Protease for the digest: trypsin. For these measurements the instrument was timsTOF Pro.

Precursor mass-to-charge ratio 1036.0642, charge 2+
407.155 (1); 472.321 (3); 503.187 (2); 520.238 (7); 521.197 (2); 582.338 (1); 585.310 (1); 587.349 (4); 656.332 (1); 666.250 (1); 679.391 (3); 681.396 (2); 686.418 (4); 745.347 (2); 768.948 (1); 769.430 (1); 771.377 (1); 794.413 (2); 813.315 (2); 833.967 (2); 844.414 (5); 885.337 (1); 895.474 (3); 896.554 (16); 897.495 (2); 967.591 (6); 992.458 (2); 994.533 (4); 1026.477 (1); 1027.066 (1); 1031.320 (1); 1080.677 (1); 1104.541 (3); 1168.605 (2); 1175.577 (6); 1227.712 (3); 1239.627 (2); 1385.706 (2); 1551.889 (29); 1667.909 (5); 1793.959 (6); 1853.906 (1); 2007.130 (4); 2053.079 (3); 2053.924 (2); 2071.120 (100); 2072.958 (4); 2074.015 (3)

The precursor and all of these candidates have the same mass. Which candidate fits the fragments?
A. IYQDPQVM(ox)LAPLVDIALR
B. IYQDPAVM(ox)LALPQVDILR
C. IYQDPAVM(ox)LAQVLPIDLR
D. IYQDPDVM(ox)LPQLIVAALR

Option A, IYQDPQVM(ox)LAPLVDIALR.

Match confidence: firm
Assigned peaks:
  407.155 int(YQD)
  472.321 y(4)
  520.238 b(4)
  587.349 y(5)
  686.418 y(6)
  745.347 b(6)
  833.967 y(15)++
  844.414 b(7)
  896.554 y(8)
  967.591 y(9)
  1027.066 precursor-H2O++
  1080.677 y(10)
  1104.541 b(9)
  1175.577 b(10)
  1227.712 y(11)
  1385.706 b(12)
  1551.889 y(14)
  2071.120 precursor